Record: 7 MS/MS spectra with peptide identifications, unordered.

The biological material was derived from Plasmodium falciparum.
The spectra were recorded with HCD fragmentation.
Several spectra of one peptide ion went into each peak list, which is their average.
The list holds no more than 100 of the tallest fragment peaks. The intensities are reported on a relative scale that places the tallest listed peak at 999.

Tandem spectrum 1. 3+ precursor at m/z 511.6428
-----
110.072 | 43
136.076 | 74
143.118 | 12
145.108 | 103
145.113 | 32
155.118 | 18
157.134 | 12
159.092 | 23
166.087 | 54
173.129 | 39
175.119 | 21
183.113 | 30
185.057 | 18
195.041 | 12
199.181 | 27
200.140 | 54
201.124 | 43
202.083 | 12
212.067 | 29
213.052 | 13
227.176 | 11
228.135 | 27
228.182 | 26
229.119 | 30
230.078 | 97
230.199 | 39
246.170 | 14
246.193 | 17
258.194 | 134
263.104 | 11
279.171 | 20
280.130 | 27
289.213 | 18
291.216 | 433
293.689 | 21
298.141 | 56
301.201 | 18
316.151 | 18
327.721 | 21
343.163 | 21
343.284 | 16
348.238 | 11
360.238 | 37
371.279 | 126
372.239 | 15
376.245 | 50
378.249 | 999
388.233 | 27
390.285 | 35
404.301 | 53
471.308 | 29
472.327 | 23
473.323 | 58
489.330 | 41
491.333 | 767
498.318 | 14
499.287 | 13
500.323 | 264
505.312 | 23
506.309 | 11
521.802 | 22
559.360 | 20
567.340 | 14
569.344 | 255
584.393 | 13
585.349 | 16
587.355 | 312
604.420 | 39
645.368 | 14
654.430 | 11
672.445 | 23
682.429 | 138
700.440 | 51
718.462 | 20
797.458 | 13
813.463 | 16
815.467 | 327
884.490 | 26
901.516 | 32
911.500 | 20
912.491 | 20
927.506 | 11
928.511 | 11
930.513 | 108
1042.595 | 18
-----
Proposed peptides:
* [+144.1021]-LIESIDNILSK[+144.1021]: very high
Mods: an iTRAQ 4-plex tag on the N-terminus and an iTRAQ 4-plex tag on K11
Explained intensity: 80%
Residues whose order the peaks leave open: none
Identified fragments: 291.216 y1 +K[+144.1021], 378.249 y2 +S, 491.333 y3 +L, 246.170 y3^2+, 604.420 y4 +I, 718.462 y5 +N, 258.194 b1 +[+144.1021]-L, 371.279 b2 +I, 500.323 b3 +E, 587.355 b4 +S, 700.440 b5 +I, 815.467 b6 +D, 1042.595 b8 +NI, 360.238 y2-H2O, 473.323 y3-H2O, 569.344 b4-H2O, 682.429 b5-H2O, 797.458 b6-H2O, 911.500 b7-H2O, 912.491 b7-NH3, 230.199 a1, 343.284 a2, 472.327 a3, 559.360 a4, 672.445 a5, 173.129 internal-SI-CO, 183.113 internal-SI-H2O, 199.181 internal-IL-CO, 200.140 internal-NI-CO, 201.124 internal-SI, 202.083 internal-DN-CO, 227.176 internal-IL, 228.135 internal-NI, 229.119 internal-ID, 230.078 internal-DN, 298.141 internal-SID-H2O, 316.151 internal-SID, 343.163 internal-IDN, 145.108 cleaved tag

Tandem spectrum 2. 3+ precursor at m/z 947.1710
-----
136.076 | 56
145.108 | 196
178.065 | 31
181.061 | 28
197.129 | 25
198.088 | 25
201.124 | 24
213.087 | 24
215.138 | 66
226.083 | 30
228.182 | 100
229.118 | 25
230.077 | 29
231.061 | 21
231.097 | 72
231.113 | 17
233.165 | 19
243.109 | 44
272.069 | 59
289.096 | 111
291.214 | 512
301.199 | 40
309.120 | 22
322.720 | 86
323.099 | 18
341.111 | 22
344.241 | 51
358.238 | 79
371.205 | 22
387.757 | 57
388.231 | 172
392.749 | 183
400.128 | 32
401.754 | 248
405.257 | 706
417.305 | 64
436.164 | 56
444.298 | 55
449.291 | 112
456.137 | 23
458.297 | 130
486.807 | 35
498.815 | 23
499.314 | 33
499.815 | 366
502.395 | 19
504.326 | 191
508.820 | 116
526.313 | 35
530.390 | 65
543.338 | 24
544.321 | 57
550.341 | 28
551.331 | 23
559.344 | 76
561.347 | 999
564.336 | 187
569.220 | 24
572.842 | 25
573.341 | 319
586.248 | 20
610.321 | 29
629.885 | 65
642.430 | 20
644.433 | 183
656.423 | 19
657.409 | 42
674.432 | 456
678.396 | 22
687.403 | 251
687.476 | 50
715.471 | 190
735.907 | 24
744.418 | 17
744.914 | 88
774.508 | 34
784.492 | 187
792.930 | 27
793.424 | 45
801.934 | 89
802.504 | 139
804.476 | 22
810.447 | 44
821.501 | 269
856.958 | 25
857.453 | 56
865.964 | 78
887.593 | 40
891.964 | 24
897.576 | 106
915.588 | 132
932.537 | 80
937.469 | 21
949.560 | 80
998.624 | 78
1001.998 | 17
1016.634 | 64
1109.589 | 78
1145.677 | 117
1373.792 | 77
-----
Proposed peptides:
* [+144.1021]-K[+144.1021]LNASLTELDDNQC[+57.0215]QFLGVNK[+144.1021]: very high
Mods: an iTRAQ 4-plex tag on the N-terminus, an iTRAQ 4-plex tag on K1, carbamidomethylation on C14 and an iTRAQ 4-plex tag on K21
Explained intensity: 88%
Residues whose order the peaks leave open: none
Identified fragments: 291.214 y1 +K[+144.1021], 405.257 y2 +N, 504.326 y3 +V, 561.347 y4 +G, 674.432 y5 +L, 821.501 y6 +F, 949.560 y7 +Q, 1109.589 y8 +C[+57.0215], 417.305 b1 +[+144.1021]-K[+144.1021], 530.390 b2 +L, 644.433 b3 +N, 322.720 b3^2+, 715.471 b4 +A, 358.238 b4^2+, 802.504 b5 +S, 401.754 b5^2+, 915.588 b6 +L, 458.297 b6^2+, 1016.634 b7 +T, 508.820 b7^2+, 1145.677 b8 +E, 573.341 b8^2+, 629.885 b9^2+ +L, 1373.792 b10 +D, 687.403 b10^2+, 744.914 b11^2+ +D, 801.934 b12^2+ +N, 865.964 b13^2+ +Q, 388.231 y2-NH3, 543.338 y4-H2O, 544.321 y4-NH3, 657.409 y5-NH3, 804.476 y6-NH3, 932.537 y7-NH3, 784.492 b5-H2O, 392.749 b5-H2O^2+, 897.576 b6-H2O, 449.291 b6-H2O^2+, 998.624 b7-H2O, 499.815 b7-H2O^2+, 564.336 b8-H2O^2+, 678.396 b10-H2O^2+, 735.907 b11-H2O^2+, 792.930 b12-H2O^2+, 793.424 b12-NH3^2+, 856.958 b13-H2O^2+, 857.453 b13-NH3^2+, 937.469 b14-NH3^2+, 502.395 a2, 687.476 a4, 774.508 a5, 887.593 a6, 197.129 internal-LT-H2O, 201.124 internal-SL, 213.087 internal-TE-H2O, 215.138 internal-LT, 229.118 internal-LD, 230.077 internal-DN, 231.061 internal-DD, 231.097 internal-TE, 243.109 internal-NQ, 289.096 internal-QC[+57.0215], 436.164 internal-C[+57.0215]QF, 145.108 cleaved tag

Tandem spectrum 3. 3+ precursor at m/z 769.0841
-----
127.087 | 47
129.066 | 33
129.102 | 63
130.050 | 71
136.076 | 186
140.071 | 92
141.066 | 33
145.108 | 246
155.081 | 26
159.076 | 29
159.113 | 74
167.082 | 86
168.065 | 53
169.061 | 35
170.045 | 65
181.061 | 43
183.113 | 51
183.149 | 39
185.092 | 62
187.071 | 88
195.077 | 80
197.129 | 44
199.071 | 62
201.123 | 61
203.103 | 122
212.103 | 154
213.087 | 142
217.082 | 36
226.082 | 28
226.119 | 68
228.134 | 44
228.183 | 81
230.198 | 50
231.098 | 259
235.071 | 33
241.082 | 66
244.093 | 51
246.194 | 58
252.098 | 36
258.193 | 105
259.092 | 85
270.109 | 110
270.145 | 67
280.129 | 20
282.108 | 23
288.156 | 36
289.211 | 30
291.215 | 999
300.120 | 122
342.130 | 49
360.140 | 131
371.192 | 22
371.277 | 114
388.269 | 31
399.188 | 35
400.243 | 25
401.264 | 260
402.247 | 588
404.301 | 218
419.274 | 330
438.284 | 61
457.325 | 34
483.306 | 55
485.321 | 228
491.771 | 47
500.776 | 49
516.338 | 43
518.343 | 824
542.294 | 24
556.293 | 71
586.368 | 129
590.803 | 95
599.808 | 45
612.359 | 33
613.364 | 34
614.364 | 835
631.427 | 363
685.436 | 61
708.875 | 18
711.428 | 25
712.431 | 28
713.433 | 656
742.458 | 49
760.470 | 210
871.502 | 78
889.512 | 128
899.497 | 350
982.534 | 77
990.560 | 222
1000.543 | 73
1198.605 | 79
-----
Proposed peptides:
* [+144.1021]-LINEVGETESVTEEIVQK[+144.1021]: very high
Mods: an iTRAQ 4-plex tag on the N-terminus and an iTRAQ 4-plex tag on K18
Explained intensity: 75%
Residues whose order the peaks leave open: G6-E7, E9-V11
Identified fragments: 291.215 y1 +K[+144.1021], 419.274 y2 +Q, 518.343 y3 +V, 631.427 y4 +I, 760.470 y5 +E, 889.512 y6 +E, 990.560 y7 +T, 258.193 b1 +[+144.1021]-L, 371.277 b2 +I, 485.321 b3 +N, 614.364 b4 +E, 713.433 b5 +V, 899.497 b7 +GE, 1000.543 b8 +T, 401.264 y2-H2O, 402.247 y2-NH3, 742.458 y5-H2O, 871.502 y6-H2O, 982.534 b8-H2O, 1198.605 b10-H2O, 230.198 a1, 457.325 a3, 586.368 a4, 685.436 a5, 159.076 internal-GE-CO, 169.061 internal-GE-H2O, 183.113 internal-VT-H2O, 187.071 internal-GE, 199.071 internal-ES-H2O, 201.123 internal-VT, 203.103 internal-ET-CO, 213.087 internal-ET-H2O, 217.082 internal-ES, 226.082 internal-NE-H2O, 228.134 internal-IN, 231.098 internal-ET, 241.082 internal-EE-H2O, 244.093 internal-NE, 259.092 internal-EE, 270.145 internal-SVT-H2O, 288.156 internal-SVT, 342.130 internal-ETE-H2O, 360.140 internal-ETE, 145.108 cleaved tag

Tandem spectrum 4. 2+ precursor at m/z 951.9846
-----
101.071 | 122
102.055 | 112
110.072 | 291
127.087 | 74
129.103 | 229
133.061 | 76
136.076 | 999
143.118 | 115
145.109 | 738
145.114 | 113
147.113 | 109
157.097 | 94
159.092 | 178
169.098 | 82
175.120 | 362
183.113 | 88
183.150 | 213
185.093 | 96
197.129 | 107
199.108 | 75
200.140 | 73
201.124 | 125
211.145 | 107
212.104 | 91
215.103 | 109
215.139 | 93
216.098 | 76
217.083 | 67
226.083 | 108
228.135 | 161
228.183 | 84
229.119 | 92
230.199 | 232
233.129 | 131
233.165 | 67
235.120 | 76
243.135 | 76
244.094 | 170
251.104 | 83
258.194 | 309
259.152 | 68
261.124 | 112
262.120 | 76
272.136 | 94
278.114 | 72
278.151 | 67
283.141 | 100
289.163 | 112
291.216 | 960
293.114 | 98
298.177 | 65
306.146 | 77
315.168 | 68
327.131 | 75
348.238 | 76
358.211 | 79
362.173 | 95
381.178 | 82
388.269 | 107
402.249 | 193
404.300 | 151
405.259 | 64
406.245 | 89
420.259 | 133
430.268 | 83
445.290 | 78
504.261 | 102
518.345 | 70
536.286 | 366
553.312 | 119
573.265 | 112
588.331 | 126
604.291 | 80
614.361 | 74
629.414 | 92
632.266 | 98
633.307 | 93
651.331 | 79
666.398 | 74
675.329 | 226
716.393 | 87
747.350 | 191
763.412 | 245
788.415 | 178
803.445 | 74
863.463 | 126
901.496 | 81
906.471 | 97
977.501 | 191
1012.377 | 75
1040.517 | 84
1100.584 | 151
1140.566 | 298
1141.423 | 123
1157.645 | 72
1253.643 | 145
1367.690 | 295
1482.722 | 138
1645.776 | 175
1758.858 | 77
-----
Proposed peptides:
* [+144.1021]-IYDNLYNFQWINR: very high
Mods: an iTRAQ 4-plex tag on the N-terminus
Explained intensity: 39%
Residues whose order the peaks leave open: none
Identified fragments: 175.120 y1 +R, 289.163 y2 +N, 402.249 y3 +I, 588.331 y4 +W, 716.393 y5 +Q, 863.463 y6 +F, 977.501 y7 +N, 1140.566 y8 +Y, 1253.643 y9 +L, 1367.690 y10 +N, 1482.722 y11 +D, 1645.776 y12 +Y, 258.194 b1 +[+144.1021]-I, 536.286 b3 +YD, 763.412 b5 +NL, 1040.517 b7 +YN, 272.136 y2-NH3, 633.307 b4-NH3, 230.199 a1, 101.071 imm Q, 136.076 imm Y, 159.092 imm W, 145.109 cleaved tag

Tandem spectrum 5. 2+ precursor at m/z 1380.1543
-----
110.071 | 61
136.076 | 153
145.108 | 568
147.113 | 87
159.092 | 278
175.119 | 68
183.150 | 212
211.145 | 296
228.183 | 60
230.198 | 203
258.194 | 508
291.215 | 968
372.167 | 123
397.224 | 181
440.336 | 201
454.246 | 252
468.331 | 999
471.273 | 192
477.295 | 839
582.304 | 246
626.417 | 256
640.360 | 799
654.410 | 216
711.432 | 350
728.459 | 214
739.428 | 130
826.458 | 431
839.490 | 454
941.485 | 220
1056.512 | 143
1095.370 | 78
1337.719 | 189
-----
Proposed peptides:
* [+144.1021]-LPLWGQPSDQNC[+57.0215]YDDSVYWK[+144.1021]: very high
Mods: an iTRAQ 4-plex tag on the N-terminus, carbamidomethylation on C12 and an iTRAQ 4-plex tag on K20
Explained intensity: 90%
Residues whose order the peaks leave open: P2-L3, P7-Y13
Identified fragments: 291.215 y1 +K[+144.1021], 477.295 y2 +W, 640.360 y3 +Y, 739.428 y4 +V, 826.458 y5 +S, 941.485 y6 +D, 1056.512 y7 +D, 258.194 b1 +[+144.1021]-L, 468.331 b3 +PL, 654.410 b4 +W, 711.432 b5 +G, 839.490 b6 +Q, 230.198 a1, 440.336 a3, 626.417 a4, 183.150 internal-PL-CO, 211.145 internal-PL, 372.167 internal-WGQ, 397.224 internal-PLW, 454.246 internal-PLWG, 582.304 internal-PLWGQ, 136.076 imm Y, 159.092 imm W, 145.108 cleaved tag

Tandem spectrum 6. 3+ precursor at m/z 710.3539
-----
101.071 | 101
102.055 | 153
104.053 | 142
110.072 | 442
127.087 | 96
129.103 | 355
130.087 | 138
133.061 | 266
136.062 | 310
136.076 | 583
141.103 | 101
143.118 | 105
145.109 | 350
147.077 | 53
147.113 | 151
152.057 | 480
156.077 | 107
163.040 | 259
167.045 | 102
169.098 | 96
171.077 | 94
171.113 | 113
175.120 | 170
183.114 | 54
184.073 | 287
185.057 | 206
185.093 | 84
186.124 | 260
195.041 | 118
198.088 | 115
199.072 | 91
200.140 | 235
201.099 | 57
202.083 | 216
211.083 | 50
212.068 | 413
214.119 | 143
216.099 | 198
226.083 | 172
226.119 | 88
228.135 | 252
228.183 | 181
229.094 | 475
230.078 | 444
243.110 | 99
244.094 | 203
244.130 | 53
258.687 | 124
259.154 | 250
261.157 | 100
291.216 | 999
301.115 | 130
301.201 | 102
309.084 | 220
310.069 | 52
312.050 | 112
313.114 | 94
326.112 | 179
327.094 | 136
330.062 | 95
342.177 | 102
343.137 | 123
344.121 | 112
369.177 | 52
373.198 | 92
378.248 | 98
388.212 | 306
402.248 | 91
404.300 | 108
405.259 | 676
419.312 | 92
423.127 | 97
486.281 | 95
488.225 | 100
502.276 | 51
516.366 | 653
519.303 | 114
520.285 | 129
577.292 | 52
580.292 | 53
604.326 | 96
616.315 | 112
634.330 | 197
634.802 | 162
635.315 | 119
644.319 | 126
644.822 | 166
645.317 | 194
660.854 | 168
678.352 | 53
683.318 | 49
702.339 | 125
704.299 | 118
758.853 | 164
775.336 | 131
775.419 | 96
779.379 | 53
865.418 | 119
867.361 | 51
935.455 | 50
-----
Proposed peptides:
* [+144.1021]-K[+144.1021]NEDYTNDNLNDNK[+144.1021]: very high
Mods: an iTRAQ 4-plex tag on the N-terminus, an iTRAQ 4-plex tag on K1 and an iTRAQ 4-plex tag on K14
Explained intensity: 22%
Residues whose order the peaks leave open: K1-D4, Y5-N7, N9-L10
Identified fragments: 291.216 y1 +K[+144.1021], 405.259 y2 +N, 520.285 y3 +D, 634.330 y4 +N, 775.419 b4, 388.212 b4^2+, 577.292 b7^2+ +YTN, 634.802 b8^2+ +D, 502.276 y3-H2O, 616.315 y4-H2O, 683.318 b9-NH3^2+, 102.055 imm E, 136.076 imm Y, 145.109 cleaved tag

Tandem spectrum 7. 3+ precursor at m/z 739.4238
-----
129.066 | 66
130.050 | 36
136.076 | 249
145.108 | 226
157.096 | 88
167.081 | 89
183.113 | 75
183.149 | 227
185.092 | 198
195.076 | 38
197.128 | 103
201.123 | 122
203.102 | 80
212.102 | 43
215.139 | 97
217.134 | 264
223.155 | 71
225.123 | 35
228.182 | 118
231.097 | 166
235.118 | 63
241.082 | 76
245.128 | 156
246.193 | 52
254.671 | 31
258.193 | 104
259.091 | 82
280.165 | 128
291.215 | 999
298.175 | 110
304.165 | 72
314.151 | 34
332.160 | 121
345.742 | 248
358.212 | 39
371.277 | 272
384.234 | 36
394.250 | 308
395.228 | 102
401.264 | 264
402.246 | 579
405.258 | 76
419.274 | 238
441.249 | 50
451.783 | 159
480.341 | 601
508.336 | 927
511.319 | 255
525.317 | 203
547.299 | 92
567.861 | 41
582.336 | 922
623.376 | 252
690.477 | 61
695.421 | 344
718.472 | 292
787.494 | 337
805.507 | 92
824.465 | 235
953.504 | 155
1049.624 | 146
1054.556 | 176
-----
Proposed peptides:
* [+144.1021]-LLHPISPFITEELYQK[+144.1021]: very high
Mods: an iTRAQ 4-plex tag on the N-terminus and an iTRAQ 4-plex tag on K16
Explained intensity: 87%
Residues whose order the peaks leave open: P4-I5
Identified fragments: 291.215 y1 +K[+144.1021], 419.274 y2 +Q, 582.336 y3 +Y, 695.421 y4 +L, 824.465 y5 +E, 953.504 y6 +E, 1054.556 y7 +T, 258.193 b1 +[+144.1021]-L, 371.277 b2 +L, 508.336 b3 +H, 254.671 b3^2+, 718.472 b5 +PI, 805.507 b6 +S, 451.783 b7^2+ +P, 1049.624 b8 +F, 525.317 b8^2+, 401.264 y2-H2O, 402.246 y2-NH3, 787.494 b6-H2O, 394.250 b6-H2O^2+, 623.376 b10-H2O^2+, 480.341 a3, 690.477 a5, 157.096 internal-SP-CO, 167.081 internal-SP-H2O, 183.113 internal-IS-H2O, 185.092 internal-SP, 197.128 internal-IT-H2O, 201.123 internal-IS, 203.102 internal-TE-CO, 215.139 internal-IT, 217.134 internal-PF-CO, 231.097 internal-TE, 235.118 internal-HP, 241.082 internal-EE-H2O, 245.128 internal-PF, 259.091 internal-EE, 280.165 internal-PIS-H2O, 298.175 internal-PIS, 314.151 internal-SPF-H2O, 332.160 internal-SPF, 358.212 internal-PFI, 395.228 internal-PISP, 136.076 imm Y, 145.108 cleaved tag